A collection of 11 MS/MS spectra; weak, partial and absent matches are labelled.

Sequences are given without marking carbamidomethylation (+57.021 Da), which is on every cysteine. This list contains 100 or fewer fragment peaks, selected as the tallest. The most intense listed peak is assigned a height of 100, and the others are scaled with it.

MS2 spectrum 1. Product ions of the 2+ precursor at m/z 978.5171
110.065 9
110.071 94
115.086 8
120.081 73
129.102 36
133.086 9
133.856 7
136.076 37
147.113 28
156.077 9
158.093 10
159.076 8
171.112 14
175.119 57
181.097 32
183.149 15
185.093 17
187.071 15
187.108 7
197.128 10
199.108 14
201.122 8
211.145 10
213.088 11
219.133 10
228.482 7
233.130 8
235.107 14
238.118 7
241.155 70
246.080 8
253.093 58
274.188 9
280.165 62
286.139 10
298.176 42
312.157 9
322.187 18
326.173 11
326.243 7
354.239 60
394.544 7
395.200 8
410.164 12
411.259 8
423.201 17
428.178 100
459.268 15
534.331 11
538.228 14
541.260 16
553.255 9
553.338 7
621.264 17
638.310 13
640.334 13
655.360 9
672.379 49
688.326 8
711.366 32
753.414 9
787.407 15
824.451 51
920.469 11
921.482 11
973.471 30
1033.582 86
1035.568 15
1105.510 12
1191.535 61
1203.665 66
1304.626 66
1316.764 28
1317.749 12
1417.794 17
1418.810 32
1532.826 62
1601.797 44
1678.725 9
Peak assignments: imm. H (110.071); imm. F (120.081); y1-NH3 (158.093); a2 (159.076); y1 (175.119); b2 (187.071); b3 (286.139); y2 (322.187); a4 (395.200); b4 (423.201); b5 (538.228); b6-H2O (621.264); y7 (920.469); y8 (1033.582); y10 (1203.665); y11 (1316.764); y12 (1417.794); y13 (1532.826)
Putative IDs:
1. DAVHDTLGIIENLIEFR via the M+1 peak, probability 99%
Elemental formula: C87H139N23O28; Order not shown by the fragments: D1-A2, G8-I9, E11-E15

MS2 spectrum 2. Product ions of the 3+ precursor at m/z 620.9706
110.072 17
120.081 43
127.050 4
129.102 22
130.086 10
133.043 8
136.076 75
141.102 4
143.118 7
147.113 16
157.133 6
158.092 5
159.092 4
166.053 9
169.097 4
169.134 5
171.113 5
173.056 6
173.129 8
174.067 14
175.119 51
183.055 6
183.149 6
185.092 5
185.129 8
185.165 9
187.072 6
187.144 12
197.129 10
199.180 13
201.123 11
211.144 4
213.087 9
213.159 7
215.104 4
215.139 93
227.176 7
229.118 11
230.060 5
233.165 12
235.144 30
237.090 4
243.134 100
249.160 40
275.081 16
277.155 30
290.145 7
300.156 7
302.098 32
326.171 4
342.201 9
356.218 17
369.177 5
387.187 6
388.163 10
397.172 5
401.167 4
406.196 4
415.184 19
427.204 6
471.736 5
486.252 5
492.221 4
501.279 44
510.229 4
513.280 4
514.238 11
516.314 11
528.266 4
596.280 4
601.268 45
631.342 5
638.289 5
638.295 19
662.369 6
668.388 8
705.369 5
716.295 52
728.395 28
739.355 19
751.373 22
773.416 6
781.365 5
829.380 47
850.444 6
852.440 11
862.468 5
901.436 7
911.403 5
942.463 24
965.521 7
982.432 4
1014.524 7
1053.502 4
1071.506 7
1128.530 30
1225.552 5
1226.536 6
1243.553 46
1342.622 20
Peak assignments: imm. H (110.072); imm. Y (136.076); y1-NH3 (158.092); int(N(deam)G) (173.056); y1 (175.119); int(GE) (187.072); int(LL-CO) (199.180); int(LD-CO) (201.123); int(VN(deam)) (215.104); a2 (215.139); int(LL) (227.176); int(LD) (229.118); b2 (243.134); int(LY-CO) (249.160); int(LY) (277.155); y2 (290.145); int(GEL) (300.156); int(N(deam)GE) (302.098); int(LLD) (342.201); b3 (356.218); int(VN(deam)GE) (401.167); int(ELY) (406.196); int(N(deam)GEL) (415.184); y3 (427.204); y8^2 (471.736); y4 (514.238); y5 (601.268); y6 (716.295); y7 (829.380); b8-H2O (901.436); y8 (942.463); y9-H2O (1053.502); y9 (1071.506); y10 (1128.530); y11-H2O (1225.552); y11-NH3 (1226.536); y11 (1243.553); y12 (1342.622)
Putative IDs:
1. LELYVN(deam)GELLDSSHDR, probability 90%
Elemental formula: C80H125N21O30; Mass error: -0.1 ppm; Order not shown by the fragments: L1-E2

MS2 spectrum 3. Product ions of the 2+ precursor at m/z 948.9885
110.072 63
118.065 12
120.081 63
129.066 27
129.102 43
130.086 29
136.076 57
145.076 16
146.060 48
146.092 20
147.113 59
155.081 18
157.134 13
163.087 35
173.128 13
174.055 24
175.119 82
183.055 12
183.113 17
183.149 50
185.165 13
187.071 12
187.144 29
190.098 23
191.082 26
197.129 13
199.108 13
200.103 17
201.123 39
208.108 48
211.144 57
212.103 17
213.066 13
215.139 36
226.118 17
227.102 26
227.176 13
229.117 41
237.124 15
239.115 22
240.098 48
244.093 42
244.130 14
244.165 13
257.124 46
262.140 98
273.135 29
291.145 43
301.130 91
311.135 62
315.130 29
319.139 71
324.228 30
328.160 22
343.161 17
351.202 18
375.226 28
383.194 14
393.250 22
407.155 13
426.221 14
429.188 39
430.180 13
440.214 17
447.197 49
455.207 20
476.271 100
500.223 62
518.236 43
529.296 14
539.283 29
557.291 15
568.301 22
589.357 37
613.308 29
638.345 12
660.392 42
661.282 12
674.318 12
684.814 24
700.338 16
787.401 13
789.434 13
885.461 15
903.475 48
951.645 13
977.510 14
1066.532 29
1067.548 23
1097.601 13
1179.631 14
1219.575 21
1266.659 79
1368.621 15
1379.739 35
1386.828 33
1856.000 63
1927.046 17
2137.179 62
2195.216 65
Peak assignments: y1-H2O (129.102); y1-NH3 (130.086); imm. Y (136.076); y1 (147.113); a1 (163.087); y2-H2O (244.130); y2 (262.140); a2 (291.145); b2-H2O (301.130); int(NEA) (315.130); b2 (319.139); int(QQA) (328.160); y3 (375.226); int(YNE) (407.155); b3-H2O (429.188); b3 (447.197); y4 (476.271); b4-H2O (500.223); b4 (518.236); y5 (589.357); b5-H2O (613.308); y6 (660.392); b6-H2O (700.338); y7 (789.434); y8-H2O (885.461); y8 (903.475); y9 (1066.532); y10 (1179.631); b10-H2O (1219.575); y11 (1266.659); y12 (1379.739)
Putative IDs:
1. W(kyn)QQALSLYNEALTIDK, probability 85%
Elemental formula: C85H133N21O28; Mass error: -0.2 ppm; Order not shown by the fragments: W1-Q2

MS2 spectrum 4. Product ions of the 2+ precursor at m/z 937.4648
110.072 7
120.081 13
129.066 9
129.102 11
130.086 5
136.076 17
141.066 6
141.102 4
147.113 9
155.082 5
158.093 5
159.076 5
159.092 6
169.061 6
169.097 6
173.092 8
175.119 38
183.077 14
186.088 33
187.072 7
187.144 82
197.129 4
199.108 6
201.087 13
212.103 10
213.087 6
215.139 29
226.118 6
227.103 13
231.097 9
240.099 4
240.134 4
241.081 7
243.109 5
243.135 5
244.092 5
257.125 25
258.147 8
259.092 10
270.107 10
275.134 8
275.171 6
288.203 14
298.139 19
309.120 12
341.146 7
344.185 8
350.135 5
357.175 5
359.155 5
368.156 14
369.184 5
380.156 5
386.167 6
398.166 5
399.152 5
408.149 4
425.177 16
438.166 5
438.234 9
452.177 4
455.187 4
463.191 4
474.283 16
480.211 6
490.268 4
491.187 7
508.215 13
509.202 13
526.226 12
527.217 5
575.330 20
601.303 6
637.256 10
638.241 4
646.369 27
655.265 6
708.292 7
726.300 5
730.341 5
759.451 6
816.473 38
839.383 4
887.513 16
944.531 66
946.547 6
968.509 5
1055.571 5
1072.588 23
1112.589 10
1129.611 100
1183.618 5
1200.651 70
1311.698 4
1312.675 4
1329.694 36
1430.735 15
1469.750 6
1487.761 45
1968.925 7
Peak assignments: int(AG) (129.066); int(GT-H2O) (141.066); y1-NH3 (158.093); int(GT) (159.076); imm. W (159.092); a2 (173.092); y1 (175.119); b2-H2O (183.077); int(GQ) (186.088); b2 (201.087); int(TE-H2O) (213.087); int(TE) (231.097); b3-H2O (240.099); int(GQG) (243.109); int(AGQ) (257.125); y2 (288.203); int(GTEA) (359.155); b4-H2O (368.156); b4 (386.167); b5-H2O (425.177); y3 (474.283); b6-H2O (526.226); y4 (575.330); y5 (646.369); b7-H2O (655.265); b8-H2O (726.300); y6 (759.451); y7 (816.473); y8 (887.513); y9 (944.531); y10-NH3 (1055.571); y10 (1072.588); y11-NH3 (1112.589); y11 (1129.611); y12-NH3 (1183.618); y12 (1200.651); y13-NH3 (1312.675); y13 (1329.694); y14 (1430.735); y15-H2O (1469.750); y15 (1487.761)
Putative IDs:
1. EAGQGTEAGQGAGLATWLR via the M+1 peak, probability 99%
Elemental formula: C79H125N25O28; Order not shown by the fragments: E1-A2, G3-Q4

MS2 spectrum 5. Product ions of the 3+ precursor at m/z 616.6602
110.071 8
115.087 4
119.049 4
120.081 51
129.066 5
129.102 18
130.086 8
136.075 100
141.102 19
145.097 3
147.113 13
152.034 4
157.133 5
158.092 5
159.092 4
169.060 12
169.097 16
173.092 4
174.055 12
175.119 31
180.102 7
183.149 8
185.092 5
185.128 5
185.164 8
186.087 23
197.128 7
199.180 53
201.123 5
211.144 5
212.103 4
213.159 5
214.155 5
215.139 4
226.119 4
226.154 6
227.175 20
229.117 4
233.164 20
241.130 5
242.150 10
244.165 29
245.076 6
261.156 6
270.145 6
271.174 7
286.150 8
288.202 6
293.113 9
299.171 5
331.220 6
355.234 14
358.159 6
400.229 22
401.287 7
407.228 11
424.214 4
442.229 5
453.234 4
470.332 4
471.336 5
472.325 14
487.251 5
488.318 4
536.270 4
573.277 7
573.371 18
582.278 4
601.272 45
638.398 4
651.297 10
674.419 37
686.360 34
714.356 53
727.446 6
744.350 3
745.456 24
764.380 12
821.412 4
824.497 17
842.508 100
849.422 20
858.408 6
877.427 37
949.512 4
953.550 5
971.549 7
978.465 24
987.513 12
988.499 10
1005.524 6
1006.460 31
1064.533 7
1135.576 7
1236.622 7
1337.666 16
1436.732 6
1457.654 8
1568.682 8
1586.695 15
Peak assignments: imm. Y (136.075); int(PA-CO) (141.102); int(AT-CO) (145.097); int(AL-CO) (157.133); y1-NH3 (158.092); imm. W (159.092); int(PA) (169.097); int(AT) (173.092); y1 (175.119); int(AL) (185.128); int(LL-CO) (199.180); int(LL) (227.175); int(PAT) (270.145); y2-NH3 (271.174); b2 (286.150); y2 (288.202); int(YE) (293.113); y3 (401.287); int(PATTA) (442.229); y4 (472.325); a4 (573.277); y5 (573.371); b4 (601.272); y6 (674.419); a5 (686.360); b5 (714.356); y7-H2O (727.446); y7 (745.456); y8-H2O (824.497); y8 (842.508); a6 (849.422); b6 (877.427); y9 (971.549); a7 (978.465); b7 (1006.460)
Putative IDs:
1. REPW(diox)LYEPATTALLR, probability 90%
Elemental formula: C84H130N22O25; Mass error: +0.6 ppm; Order not shown by the fragments: R1-E2, P3-W4

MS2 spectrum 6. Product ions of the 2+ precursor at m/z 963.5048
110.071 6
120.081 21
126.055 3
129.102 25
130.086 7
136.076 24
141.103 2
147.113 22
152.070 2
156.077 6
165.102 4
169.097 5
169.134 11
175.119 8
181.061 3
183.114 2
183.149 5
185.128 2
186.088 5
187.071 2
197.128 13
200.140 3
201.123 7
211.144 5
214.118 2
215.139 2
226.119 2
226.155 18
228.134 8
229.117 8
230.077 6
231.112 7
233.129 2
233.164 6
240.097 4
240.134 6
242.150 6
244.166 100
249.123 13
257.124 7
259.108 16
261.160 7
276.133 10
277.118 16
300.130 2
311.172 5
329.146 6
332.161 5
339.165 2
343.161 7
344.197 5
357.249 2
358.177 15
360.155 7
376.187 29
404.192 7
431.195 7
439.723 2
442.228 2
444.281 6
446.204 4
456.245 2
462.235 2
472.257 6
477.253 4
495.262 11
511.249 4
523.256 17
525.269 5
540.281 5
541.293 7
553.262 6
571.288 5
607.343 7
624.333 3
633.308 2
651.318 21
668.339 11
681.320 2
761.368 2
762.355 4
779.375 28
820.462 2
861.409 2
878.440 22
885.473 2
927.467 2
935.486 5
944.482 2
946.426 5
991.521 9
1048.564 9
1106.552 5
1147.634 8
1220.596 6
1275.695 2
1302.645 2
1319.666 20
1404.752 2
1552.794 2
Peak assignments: imm. F (120.081); y1-H2O (129.102); y1-NH3 (130.086); imm. Y (136.076); y1 (147.113); int(SI-H2O) (183.114); int(IP-CO) (183.149); int(QV-CO) (200.140); int(SI) (201.123); int(IP) (211.144); int(NV) (214.118); y2-H2O (226.155); int(QV) (228.134); int(ID) (229.117); int(DN) (230.077); y2 (244.166); a2 (249.123); int(QQ) (257.124); b2-H2O (259.108); int(FQ) (276.133); b2 (277.118); int(DNV) (329.146); int(IDN) (343.161); y3 (357.249); b3-H2O (358.177); b3 (376.187); int(FQQ) (404.192); int(VIDN) (442.228); y4 (444.281); int(QVID) (456.245); a4 (495.262); b4 (523.256); y5 (607.343); b5-H2O (633.308); b5 (651.318); b6-H2O (761.368); b6-NH3 (762.355); b6 (779.375); y7 (820.462); b7-NH3 (861.409); b7 (878.440); y8 (935.486); b8 (991.521); y9 (1048.564); b9 (1106.552); y10 (1147.634); b10 (1220.596); y11 (1275.695); b11-NH3 (1302.645); b11 (1319.666)
Putative IDs:
1. YP(ox)VFQQVIDNVYSIPK, probability 60%
2. P(ox)YVFQQVIDNVYSIPK, probability 15%
These differ by one swap of neighbours.

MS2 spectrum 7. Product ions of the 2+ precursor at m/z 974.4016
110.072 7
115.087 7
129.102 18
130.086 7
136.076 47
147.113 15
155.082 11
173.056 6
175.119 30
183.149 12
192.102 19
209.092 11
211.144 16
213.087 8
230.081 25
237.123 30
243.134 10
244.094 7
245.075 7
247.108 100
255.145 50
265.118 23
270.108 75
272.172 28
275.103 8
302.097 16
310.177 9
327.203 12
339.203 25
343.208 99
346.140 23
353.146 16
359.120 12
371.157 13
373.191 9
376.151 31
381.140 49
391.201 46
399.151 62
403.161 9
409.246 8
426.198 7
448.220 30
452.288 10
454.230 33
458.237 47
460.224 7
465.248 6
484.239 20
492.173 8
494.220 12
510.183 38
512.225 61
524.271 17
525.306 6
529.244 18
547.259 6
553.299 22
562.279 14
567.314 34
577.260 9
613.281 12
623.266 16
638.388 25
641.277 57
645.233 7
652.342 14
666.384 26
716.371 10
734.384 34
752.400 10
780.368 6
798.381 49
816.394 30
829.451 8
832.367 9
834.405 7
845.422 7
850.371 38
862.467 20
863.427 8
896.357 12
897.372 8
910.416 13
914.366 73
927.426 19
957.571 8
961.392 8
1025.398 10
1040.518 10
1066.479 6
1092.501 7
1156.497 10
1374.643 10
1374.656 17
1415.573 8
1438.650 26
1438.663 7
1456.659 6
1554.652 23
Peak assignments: y1-H2O (129.102); y1-NH3 (130.086); imm. Y (136.076); y1 (147.113); a2 (237.123); b2-H2O (247.108); b2 (265.118); int(PGD) (270.108); int(GDE) (302.097); y3-CH4SO (327.203); y3-H2O (373.191); b3-H2O (376.151); y3 (391.201); int(EPGD) (399.151); y4-H3PO4 (460.224); y5-H3PO4 (547.259); int(PGDELE) (641.277); y5 (645.233); y8-H3PO4 (816.394); y8-CH4SO (850.371); y8-H2O (896.357); y8 (914.366); y9-H2O (1025.398); y10-CH4SO (1092.501); y10 (1156.497); y14-H3PO4 (1456.659); y14 (1554.652)
Putative IDs:
1. YTEPGDELEPTASS(ph)PM(ox)K, probability 85%
2. YTEPGDELEPTAS(ph)SPM(ox)K, probability 5%
The doubt is over which residue is modified.
Elemental formula: C79H123N18O35PS; Mass error: +1.5 ppm; Order not shown by the fragments: Y1-T2, P4-E7, L8-E9, P10-A12, S13-S14, P15-M16

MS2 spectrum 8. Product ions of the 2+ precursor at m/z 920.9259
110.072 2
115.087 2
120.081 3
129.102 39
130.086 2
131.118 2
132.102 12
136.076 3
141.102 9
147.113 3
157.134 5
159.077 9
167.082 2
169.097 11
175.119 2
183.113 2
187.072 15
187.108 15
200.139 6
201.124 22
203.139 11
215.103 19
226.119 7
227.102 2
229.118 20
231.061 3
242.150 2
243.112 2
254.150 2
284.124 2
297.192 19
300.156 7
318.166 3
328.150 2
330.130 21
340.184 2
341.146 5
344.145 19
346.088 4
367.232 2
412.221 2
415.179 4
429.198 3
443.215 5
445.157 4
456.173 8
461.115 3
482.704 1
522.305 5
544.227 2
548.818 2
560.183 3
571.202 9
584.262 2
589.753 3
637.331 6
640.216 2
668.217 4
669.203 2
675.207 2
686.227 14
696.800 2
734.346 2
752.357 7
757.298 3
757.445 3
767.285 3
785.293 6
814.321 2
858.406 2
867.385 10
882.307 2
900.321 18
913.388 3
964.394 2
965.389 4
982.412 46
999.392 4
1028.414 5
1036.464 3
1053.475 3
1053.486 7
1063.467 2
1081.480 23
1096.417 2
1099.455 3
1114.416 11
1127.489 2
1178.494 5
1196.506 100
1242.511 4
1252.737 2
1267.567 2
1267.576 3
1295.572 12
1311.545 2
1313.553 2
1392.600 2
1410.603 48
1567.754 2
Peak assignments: y1 (132.102); a2 (141.102); int(DA-CO) (159.077); b2 (169.097); int(DA) (187.072); int(DV-CO) (187.108); int(AK) (200.139); int(DI-CO) (201.124); y2 (203.139); int(DV) (215.103); int(PQ) (226.119); int(DI) (229.118); int(DD) (231.061); b3 (297.192); y3-H2O (300.156); y3 (318.166); int(DDV) (330.130); int(PQD) (341.146); int(DID) (344.145); int(DDD) (346.088); int(DVDV) (429.198); int(DVDI) (443.215); int(DDDV) (445.157); int(PQDD) (456.173); int(DDDD) (461.115); b9-H2O^2 (482.704); b5 (522.305); int(PQDDD) (571.202); b11-H2O^2 (589.753); b6 (637.331); int(PQDDDD) (686.227); b13-H2O^2 (696.800); b7-H2O (734.346); b7 (752.357); b8 (867.385); b9-H2O (964.394); b9-NH3 (965.389); b9 (982.412); a10 (1053.486); b10-H2O (1063.467); b10 (1081.480); b11-H2O (1178.494); b11 (1196.506); a12 (1267.576); b12 (1295.572); b13-H2O (1392.600); b13 (1410.603)
Putative IDs:
1. PAKPQDDDDVDVDIDAI, probability 99%
Elemental formula: C77H121N19O33; Mass error: -0.1 ppm; Order not shown by the fragments: P1-A2, P4-Q5

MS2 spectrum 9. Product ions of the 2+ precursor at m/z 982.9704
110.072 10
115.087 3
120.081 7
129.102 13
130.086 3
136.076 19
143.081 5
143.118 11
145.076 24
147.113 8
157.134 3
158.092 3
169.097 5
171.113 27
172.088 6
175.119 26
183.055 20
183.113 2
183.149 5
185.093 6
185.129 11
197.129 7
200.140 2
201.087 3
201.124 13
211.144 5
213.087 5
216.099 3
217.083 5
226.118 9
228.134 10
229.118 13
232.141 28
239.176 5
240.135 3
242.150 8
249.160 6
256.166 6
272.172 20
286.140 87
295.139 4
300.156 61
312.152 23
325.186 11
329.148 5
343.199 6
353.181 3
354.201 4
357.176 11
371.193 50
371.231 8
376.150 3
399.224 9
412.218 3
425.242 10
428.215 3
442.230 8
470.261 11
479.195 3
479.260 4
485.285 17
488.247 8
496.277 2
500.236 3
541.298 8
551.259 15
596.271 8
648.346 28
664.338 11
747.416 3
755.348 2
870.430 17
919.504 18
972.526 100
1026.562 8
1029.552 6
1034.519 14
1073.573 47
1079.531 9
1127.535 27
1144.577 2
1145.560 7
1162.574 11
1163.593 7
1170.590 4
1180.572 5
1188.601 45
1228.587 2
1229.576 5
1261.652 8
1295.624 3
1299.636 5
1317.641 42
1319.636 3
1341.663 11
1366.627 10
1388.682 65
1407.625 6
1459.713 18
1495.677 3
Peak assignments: no ion series assigned
Putative IDs: not identified

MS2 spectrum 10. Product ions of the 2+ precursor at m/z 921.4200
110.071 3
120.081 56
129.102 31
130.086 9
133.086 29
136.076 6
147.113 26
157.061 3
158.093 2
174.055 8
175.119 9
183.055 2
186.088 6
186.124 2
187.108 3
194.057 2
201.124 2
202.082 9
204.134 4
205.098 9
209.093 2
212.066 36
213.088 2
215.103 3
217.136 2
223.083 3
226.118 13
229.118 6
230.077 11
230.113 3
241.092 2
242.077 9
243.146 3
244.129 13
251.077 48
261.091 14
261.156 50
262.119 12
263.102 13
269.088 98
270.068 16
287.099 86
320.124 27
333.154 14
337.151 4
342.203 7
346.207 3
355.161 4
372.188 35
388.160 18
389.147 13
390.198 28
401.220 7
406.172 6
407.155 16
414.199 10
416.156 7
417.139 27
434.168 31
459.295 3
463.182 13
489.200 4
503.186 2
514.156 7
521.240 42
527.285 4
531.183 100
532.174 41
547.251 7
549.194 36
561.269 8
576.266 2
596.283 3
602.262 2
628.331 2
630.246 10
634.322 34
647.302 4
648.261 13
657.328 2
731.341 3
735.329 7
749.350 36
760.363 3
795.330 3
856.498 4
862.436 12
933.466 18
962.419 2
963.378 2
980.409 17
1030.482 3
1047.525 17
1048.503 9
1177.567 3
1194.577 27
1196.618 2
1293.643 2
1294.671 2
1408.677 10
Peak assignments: imm. F (120.081); y1-H2O (129.102); y1-NH3 (130.086); y1 (147.113); int(NA-CO) (158.093); int(NA) (186.088); int(DV-CO) (187.108); int(LD-CO) (201.124); a2 (202.082); int(GF) (205.098); b2-H2O (212.066); int(DV) (215.103); int(LD) (229.118); b2 (230.077); y2-H2O (243.146); y2-NH3 (244.129); int(ME) (261.091); y2 (261.156); int(FN) (262.119); int(FD) (263.102); b3-H2O (269.088); b3 (287.099); int(GFD) (320.124); int(FNA) (333.154); int(LDL) (342.203); y3-H2O (372.188); y3 (390.198); a4 (406.172); int(SGFD) (407.155); int(NALD) (414.199); b4-H2O (416.156); b4-NH3 (417.139); b4 (434.168); int(DLME) (489.200); y4 (521.240); b5-H2O (531.183); b5 (549.194); b6-H2O (630.246); y5 (634.322); b6 (648.261); y6-H2O (731.341); y6 (749.350); b7 (795.330); y7 (862.436); y8 (933.466); b9-NH3 (963.378); b9 (980.409); y9-NH3 (1030.482); y10 (1194.577); y11 (1293.643); y12 (1408.677)
Putative IDs:
1. (fo)-NSGFDVFNALDLMENK, probability 85%
Elemental formula: C80H120N20O28S; Mass error: -2.6 ppm; Order not shown by the fragments: N1-S2

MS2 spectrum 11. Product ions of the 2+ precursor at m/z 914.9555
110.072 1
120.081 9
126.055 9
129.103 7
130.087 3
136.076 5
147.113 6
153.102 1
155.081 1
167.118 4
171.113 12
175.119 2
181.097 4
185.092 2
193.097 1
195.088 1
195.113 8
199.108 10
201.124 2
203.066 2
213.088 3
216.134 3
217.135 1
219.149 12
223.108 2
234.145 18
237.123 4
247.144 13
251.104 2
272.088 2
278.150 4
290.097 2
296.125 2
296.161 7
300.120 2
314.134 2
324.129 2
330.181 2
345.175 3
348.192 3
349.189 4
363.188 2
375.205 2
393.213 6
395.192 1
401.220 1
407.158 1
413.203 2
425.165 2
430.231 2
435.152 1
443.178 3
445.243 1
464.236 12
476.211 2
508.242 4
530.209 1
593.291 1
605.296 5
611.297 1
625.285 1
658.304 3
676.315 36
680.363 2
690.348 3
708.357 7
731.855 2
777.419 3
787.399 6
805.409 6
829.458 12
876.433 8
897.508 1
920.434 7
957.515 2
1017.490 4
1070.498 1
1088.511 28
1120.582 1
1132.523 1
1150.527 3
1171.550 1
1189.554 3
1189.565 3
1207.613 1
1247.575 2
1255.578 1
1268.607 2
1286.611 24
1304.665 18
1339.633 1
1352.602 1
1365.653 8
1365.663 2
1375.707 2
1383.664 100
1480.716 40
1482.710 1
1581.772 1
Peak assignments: imm. F (120.081); y1-H2O (129.103); y1-NH3 (130.087); y1 (147.113); int(PP-CO) (167.118); int(TP-CO) (171.113); int(TP-H2O) (181.097); int(PD-CO) (185.092); int(PP) (195.113); int(TP) (199.108); int(VT) (201.124); int(DS) (203.066); int(PD) (213.088); y2-H2O (216.134); a2 (219.149); y2 (234.145); b2 (247.144); int(TPP-H2O) (278.150); int(TPD-H2O) (296.125); int(TPP) (296.161); int(PDS) (300.120); int(TPD) (314.134); b3-H2O (330.181); y3-H2O (345.175); b3 (348.192); y3 (363.188); int(TPPP) (393.213); int(PDSI) (413.203); int(PDTE) (443.178); b4 (445.243); y4 (464.236); int(PPTPD) (508.242); int(PDTES) (530.209); int(PPPTPD) (605.296); int(PDSIPD) (625.285); y6-H2O (658.304); y6 (676.315); y14-H2O^2 (731.855); y8 (876.433); y10-H2O (1070.498); y10 (1088.511); y11-H2O (1171.550); y11 (1189.554); y12-H2O (1268.607); y12 (1286.611); y13-H2O (1365.653); y13 (1383.664); y14 (1480.716); y15 (1581.772)
Putative IDs:
1. FVTPPPTPDSIPDTESK via the M+1 peak, probability 99%
Elemental formula: C82H126N18O29; Order not shown by the fragments: F1-V2, P8-D9, S10-I11, P12-D13

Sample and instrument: The study's record names Spodoptera frugiperda and Trichoplusia ni. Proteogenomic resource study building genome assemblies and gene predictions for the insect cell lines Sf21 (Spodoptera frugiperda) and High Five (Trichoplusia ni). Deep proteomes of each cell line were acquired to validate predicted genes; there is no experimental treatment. Proteins were proteolysed with trypsin. Note that fragments of known charge are reported as if singly charged.